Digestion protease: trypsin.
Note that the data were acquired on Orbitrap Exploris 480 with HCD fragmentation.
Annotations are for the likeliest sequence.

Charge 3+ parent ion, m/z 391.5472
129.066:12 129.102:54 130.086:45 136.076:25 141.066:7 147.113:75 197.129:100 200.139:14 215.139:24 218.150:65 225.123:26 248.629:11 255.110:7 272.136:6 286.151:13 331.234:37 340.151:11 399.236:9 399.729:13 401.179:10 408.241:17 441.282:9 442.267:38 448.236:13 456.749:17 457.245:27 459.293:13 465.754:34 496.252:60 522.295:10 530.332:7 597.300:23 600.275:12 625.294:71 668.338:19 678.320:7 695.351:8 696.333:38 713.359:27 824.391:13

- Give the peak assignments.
  y1-H2O (129.10), y1-NH3 (130.09), y1 (147.11), y2-H2O (200.14), a2 (215.14), y2 (218.15), b2-H2O (225.12), b4-H2O^2 (248.63), internal-DR (272.14), internal-RE (286.15), y3 (331.23), b3-H2O (340.15), y7-H2O^2 (399.24), y7-NH3^2 (399.73), internal-DRE (401.18), y7^2 (408.24), y4-H2O (441.28), y4-NH3 (442.27), y8-H2O^2 (456.75), y8-NH3^2 (457.25), y4 (459.29), y8^2 (465.75), b4-H2O (496.25), y9^2 (522.30), y5 (530.33), b5-H2O (625.29), b6-H2O (696.33), b7-H2O (824.39)

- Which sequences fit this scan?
  ELDREAQLAK
Reliability: almost certain
Lower-ranked matches: none in contention

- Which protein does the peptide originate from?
  Cytosolic-abundant heat soluble protein 1 (CAHS1, J7M799, Ramazzottius varieornatus), residues 183 to 192.